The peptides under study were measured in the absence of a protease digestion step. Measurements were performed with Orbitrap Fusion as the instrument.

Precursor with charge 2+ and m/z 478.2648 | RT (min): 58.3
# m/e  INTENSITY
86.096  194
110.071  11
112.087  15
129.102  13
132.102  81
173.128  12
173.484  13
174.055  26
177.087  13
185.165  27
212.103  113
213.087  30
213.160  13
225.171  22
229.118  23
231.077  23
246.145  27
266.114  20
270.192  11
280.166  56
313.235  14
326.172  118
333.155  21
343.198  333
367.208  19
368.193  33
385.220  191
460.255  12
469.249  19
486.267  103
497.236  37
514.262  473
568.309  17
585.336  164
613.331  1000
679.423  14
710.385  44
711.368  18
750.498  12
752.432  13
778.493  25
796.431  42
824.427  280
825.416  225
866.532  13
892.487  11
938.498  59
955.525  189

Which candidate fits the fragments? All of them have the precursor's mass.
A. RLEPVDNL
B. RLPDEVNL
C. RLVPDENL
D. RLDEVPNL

RLDEVPNL, choice D. Matching the b and y ions to the spectrum gives 5 for A, 5 for B, 5 for C and 9 for D.

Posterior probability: 99%
Peak identities: 132.102 = y1, 246.145 = y2, 343.198 = y3, 270.192 = b2, 385.220 = b3, 514.262 = b4, 613.331 = b5, 710.385 = b6, 824.427 = b7, 229.118 = y2-NH3, 326.172 = y3-NH3, 367.208 = b3-H2O, 368.193 = b3-NH3, 497.236 = b4-NH3, 486.267 = a4, 585.336 = a5, 796.431 = a7, 955.525 = prec, 212.103 = int(PN), 86.096 = imm(L/I), 112.087 = imm(R-NH3)